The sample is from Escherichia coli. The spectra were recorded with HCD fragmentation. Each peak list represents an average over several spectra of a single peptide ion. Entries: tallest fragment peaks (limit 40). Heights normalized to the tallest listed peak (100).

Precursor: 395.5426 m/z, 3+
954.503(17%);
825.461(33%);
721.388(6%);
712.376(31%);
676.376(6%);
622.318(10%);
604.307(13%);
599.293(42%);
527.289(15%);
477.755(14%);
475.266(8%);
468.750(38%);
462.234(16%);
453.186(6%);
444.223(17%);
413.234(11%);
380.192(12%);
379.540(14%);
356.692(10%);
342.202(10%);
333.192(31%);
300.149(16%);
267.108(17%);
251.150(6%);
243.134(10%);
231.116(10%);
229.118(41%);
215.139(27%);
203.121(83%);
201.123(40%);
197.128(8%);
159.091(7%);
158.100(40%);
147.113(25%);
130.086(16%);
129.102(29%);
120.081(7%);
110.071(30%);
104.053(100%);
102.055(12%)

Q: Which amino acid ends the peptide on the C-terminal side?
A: Lysine [K].

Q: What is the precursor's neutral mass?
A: 1183.606 Da, calculated as (m/z − 1.00728) × 3.

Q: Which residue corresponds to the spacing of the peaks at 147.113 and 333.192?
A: The gap amounts to 186.079; the matching residue is tryptophan (W) at residue mass 186.079.

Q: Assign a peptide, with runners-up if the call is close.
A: MVELLHEWK (confidence 0.99)

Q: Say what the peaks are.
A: E immonium at 102.055, M immonium at 104.053, H immonium at 110.071, y_1-H2O at 129.102, y_1-NH3 at 130.086, y_1 at 147.113, W immonium at 159.091, internal-VE-CO at 201.123, a_2 at 203.121, internal-EL-CO at 215.139, internal-VE at 229.118, b_2 at 231.116, internal-EL at 243.134, internal-LH at 251.150, internal-HE at 267.108, y_4²⁺ at 300.149, y_2 at 333.192, internal-VEL at 342.202, y_5²⁺ at 356.692, internal-LHE at 380.192, y_6²⁺ at 413.234, y_3-H2O at 444.223, internal-HEW at 453.186, y_3 at 462.234, y_7-H2O²⁺ at 468.750, y_7²⁺ at 477.755, y_8²⁺ at 527.289, y_4 at 599.293, y_5 at 712.376, y_6 at 825.461, y_7 at 954.503

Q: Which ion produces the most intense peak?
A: m/z 104.053 is M immonium: the immonium ion of methionine.

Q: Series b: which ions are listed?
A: b2.

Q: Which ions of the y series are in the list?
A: y1, y2, y3, y4, y5, y6, y7 and y8.